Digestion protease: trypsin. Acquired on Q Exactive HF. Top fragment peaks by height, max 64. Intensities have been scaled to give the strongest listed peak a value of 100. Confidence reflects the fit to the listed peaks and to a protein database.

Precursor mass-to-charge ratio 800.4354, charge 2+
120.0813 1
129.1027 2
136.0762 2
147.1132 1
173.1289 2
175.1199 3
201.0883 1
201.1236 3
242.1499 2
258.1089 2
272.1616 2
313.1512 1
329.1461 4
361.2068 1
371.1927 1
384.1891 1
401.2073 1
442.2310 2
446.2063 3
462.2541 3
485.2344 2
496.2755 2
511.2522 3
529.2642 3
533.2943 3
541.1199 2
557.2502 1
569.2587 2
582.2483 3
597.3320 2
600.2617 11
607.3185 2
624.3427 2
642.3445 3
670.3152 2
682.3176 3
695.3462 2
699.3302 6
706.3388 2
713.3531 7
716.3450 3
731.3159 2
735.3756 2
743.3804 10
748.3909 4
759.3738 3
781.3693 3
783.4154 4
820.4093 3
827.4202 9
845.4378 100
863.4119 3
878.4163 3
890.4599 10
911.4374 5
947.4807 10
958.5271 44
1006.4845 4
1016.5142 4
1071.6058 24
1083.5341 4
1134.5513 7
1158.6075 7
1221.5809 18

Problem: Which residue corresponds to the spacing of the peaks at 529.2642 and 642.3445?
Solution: The observed gap, 113.0803, agrees with the residue mass of leucine or isoleucine (L/I), 113.0841.

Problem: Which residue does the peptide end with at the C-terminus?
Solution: Lysine (K)

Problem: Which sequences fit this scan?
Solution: {"SLAEQLLPSQATDVK": 0.99}

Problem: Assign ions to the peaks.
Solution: 147.1132 (y1 +K) | 361.2068 (y3 +DV) | 462.2541 (y4 +T) | 533.2943 (y5 +A) | 748.3909 (y7 +SQ) | 845.4378 (y8 +P) | 958.5271 (y9 +L) | 1071.6058 (y10 +L) | 201.1236 (b2 +SL) | 272.1616 (b3 +A) | 401.2073 (b4 +E) | 529.2642 (b5 +Q) | 642.3445 (b6 +L) | 129.1027 (y1-H2O) | 827.4202 (y8-H2O) | 511.2522 (b5-H2O) | 624.3427 (b6-H2O) | 173.1289 (a2) | 201.0883 (int AE) | 242.1499 (int QL) | 258.1089 (int EQ) | 313.1512 (int PSQ) | 329.1461 (int AEQ) | 371.1927 (int EQL) | 384.1891 (int PSQA) | 442.2310 (int LAEQ) | 485.2344 (int PSQAT) | 600.2617 (int PSQATD)